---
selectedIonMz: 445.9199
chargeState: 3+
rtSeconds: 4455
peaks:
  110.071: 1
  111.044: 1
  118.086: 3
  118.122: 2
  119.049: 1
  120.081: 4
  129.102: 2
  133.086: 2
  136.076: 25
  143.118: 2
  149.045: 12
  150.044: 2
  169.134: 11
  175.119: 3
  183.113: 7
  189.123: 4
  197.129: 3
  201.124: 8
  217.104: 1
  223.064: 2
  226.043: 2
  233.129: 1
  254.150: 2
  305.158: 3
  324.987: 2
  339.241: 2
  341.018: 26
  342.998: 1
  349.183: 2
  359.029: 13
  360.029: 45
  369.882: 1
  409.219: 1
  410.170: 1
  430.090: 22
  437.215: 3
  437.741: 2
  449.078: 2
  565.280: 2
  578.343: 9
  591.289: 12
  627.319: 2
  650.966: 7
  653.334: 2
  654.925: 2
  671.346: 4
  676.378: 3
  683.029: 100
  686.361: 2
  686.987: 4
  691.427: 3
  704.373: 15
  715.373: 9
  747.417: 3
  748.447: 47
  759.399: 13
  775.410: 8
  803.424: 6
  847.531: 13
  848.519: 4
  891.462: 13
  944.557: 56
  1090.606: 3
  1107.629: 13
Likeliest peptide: EVYPVGIFQKR
Chance of being right: 99%
Modified residues: none | Precursor error: +2.4 ppm | Explained intensity: 30% | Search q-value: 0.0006 | Protein match: Mitotic spindle assembly checkpoint protein MAD2B (MAD2L2, Q9UI95) | Taxon: Homo sapiens | Neutral mass: 1334.738 Da | Order not fixed by the main ion series: E1-V2, P4-V5, F8-K10
Identified fragments:
mz,ion
175.119,y1
578.343,y4
691.427,y5
748.447,y6
944.557,y8
1107.629,y9
369.882,y9^3+
1090.606,y9-NH3
627.319,b6-H2O
201.124,a2
254.150,internal-PVG
120.081,Imm-F
136.076,Imm-Y
Likely also present: HEGLPGLAV/2 at m/z 446.75, with y1 118.086, y2 189.123, b4 437.215, b6 591.289, b7 704.373, b8 775.410

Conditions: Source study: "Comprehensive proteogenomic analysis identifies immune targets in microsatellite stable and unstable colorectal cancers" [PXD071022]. Biological source: Homo sapiens. Conditions of this sample: material: primary tumor tissue (colon); clinical group: colorectal adenocarcinoma; extract: HLA class I peptides (W6/32 immunoprecipitation). No protease was used to prepare these peptides. Instrument = Orbitrap Ascend.